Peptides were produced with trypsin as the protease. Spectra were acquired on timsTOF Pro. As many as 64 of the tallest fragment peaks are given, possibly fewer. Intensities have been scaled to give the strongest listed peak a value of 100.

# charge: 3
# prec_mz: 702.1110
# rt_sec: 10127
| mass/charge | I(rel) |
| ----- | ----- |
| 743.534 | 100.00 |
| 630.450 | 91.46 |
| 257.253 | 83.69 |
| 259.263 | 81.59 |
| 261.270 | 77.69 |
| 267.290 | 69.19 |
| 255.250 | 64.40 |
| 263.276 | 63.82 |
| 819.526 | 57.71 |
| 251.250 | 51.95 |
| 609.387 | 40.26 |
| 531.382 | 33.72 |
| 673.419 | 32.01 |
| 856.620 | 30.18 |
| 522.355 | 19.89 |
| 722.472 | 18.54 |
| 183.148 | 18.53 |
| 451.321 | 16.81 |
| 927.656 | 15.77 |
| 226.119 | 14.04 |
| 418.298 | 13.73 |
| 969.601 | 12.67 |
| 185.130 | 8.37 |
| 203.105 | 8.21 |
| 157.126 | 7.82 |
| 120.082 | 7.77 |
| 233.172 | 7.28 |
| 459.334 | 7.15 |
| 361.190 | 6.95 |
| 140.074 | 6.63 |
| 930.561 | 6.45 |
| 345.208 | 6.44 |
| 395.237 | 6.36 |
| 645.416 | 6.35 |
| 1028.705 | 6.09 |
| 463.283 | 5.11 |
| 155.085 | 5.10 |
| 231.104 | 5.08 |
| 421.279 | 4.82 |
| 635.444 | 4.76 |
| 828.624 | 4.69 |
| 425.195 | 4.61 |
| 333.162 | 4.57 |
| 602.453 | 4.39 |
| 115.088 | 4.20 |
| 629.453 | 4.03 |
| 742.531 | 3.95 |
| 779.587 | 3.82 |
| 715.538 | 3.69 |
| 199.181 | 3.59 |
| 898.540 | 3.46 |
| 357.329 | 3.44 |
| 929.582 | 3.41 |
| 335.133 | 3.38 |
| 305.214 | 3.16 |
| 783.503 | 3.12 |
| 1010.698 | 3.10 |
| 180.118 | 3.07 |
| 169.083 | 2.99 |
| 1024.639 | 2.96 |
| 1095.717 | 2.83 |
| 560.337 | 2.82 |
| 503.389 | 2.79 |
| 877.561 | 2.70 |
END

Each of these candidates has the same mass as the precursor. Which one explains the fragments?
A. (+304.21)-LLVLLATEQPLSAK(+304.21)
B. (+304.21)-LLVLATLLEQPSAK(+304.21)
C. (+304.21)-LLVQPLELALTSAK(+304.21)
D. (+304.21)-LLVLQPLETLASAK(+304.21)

A, which is (+304.21)-LLVLLATEQPLSAK(+304.21). Totals of matched b and y ions: 12 for A, 8 for B, 6 for C and 7 for D.

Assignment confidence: very strong, 99%
Ions assigned:
* 451.321 = y1
* 522.355 = y2
* 609.387 = y3
* 722.472 = y4
* 819.526 = y5
* 418.298 = b1
* 531.382 = b2
* 630.450 = b3
* 743.534 = b4
* 856.620 = b5
* 927.656 = b6
* 1028.705 = b7
* 930.561 = y6-NH3
* 1010.698 = b7-H2O
* 503.389 = a2
* 602.453 = a3
* 715.538 = a4
* 828.624 = a5
* 305.214 = whole tag